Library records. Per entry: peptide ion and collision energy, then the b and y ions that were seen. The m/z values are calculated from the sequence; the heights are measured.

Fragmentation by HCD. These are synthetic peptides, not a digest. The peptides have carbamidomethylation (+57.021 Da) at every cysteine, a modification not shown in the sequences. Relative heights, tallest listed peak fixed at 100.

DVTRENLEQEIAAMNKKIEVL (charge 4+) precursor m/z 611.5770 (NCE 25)
[132.102, 7%] y1; [215.103, 21%] b2; [231.170, 2%] y2
[316.150, 2%] b3; [358.172, 7%] b6²⁺; [414.714, 11%] b7²⁺
[472.251, 1%] b4; [479.235, 15%] b8²⁺; [496.281, 6%] y13³⁺
[523.307, 3%] y9²⁺; [539.296, 3%] y14³⁺; [543.265, 4%] b9²⁺
[558.826, 12%] y10²⁺; [576.990, 3%] y15³⁺; [601.294, 2%] b5
[615.368, 22%] y11²⁺; [679.889, 31%] y12²⁺; [710.053, 4%] y18³⁺
[715.337, 23%] b6; [743.735, 100%] y19³⁺; [743.919, 71%] y13²⁺
[771.402, 2%] b20³⁺; [808.440, 26%] y14²⁺; [828.421, 18%] b7
[864.982, 3%] y15²⁺; [957.464, 7%] b8

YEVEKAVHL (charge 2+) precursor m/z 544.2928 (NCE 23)
[132.102, 3%] y1; [269.161, 32%] y2; [293.113, 93%] b2
[368.229, 4%] y3; [392.182, 18%] b3; [398.240, 48%] y7²⁺
[439.266, 14%] y4; [462.761, 27%] y8²⁺; [478.745, 100%] b8²⁺
[521.224, 10%] b4; [567.361, 21%] y5; [649.319, 2%] b5
[696.404, 42%] y6; [720.356, 5%] b6; [795.472, 92%] y7
[819.425, 24%] b7; [924.515, 10%] y8; [956.484, 5%] b8

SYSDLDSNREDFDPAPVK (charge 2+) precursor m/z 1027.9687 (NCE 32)
[147.113, 20%] y1; [246.181, 8%] y2; [251.103, 6%] b2
[338.135, 1%] b3; [343.234, 100%] y3; [414.271, 9%] y4
[453.162, 4%] b4; [511.324, 97%] y5; [626.351, 2%] y6
[687.836, 4%] y12²⁺; [772.810, 3%] b13²⁺; [773.419, 4%] y7
[801.892, 6%] y14²⁺; [856.855, 2%] b15²⁺; [859.405, 2%] y15²⁺
[902.921, 3%] y16²⁺; [1038.449, 1%] b9; [1167.491, 2%] b10
[1282.518, 14%] b11; [1429.587, 3%] b12; [1544.614, 80%] b13
[1712.703, 17%] b15

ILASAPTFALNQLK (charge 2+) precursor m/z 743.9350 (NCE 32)
[147.113, 4%] y1; [227.175, 100%] b2; [260.197, 5%] y2
[298.213, 23%] b3; [385.245, 11%] b4; [388.255, 6%] y3
[456.282, 4%] b5; [467.771, 1%] y8²⁺; [502.298, 23%] y4
[516.298, 19%] y9²⁺; [551.816, 2%] y10²⁺; [553.334, 1%] b6
[615.382, 12%] y5; [686.420, 12%] y6; [801.451, 1%] b8
[833.488, 10%] y7; [872.488, 1%] b9; [934.536, 6%] y8
[1031.588, 61%] y9; [1102.625, 8%] y10; [1189.658, 12%] y11
[1260.695, 18%] y12; [1373.779, 1%] y13

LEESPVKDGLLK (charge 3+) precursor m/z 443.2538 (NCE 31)
[147.113, 54%] y1; [187.144, 1%] y3²⁺; [243.134, 30%] b2
[260.197, 24%] y2; [337.216, 3%] y6²⁺; [372.177, 2%] b3
[373.281, 2%] y3; [386.750, 4%] y7²⁺; [430.302, 31%] y4
[435.276, 100%] y8²⁺; [459.209, 4%] b4; [478.792, 69%] y9²⁺
[543.314, 20%] y10²⁺; [545.329, 37%] y5; [556.261, 2%] b5
[607.835, 48%] y11²⁺; [673.424, 61%] y6; [772.493, 24%] y7
[869.545, 60%] y8; [955.473, 10%] b9; [956.578, 22%] y9
[1068.557, 5%] b10; [1085.620, 1%] y10

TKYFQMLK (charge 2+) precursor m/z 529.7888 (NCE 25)
[147.113, 8%] y1; [230.150, 32%] b2; [260.197, 3%] y2
[391.237, 3%] y3; [393.213, 8%] b3; [415.217, 1%] y6²⁺
[479.265, 12%] y7²⁺; [519.296, 4%] y4; [540.282, 1%] b4
[666.364, 19%] y5; [668.340, 1%] b5; [799.381, 3%] b6
[829.428, 100%] y6; [912.465, 7%] b7; [957.523, 1%] y7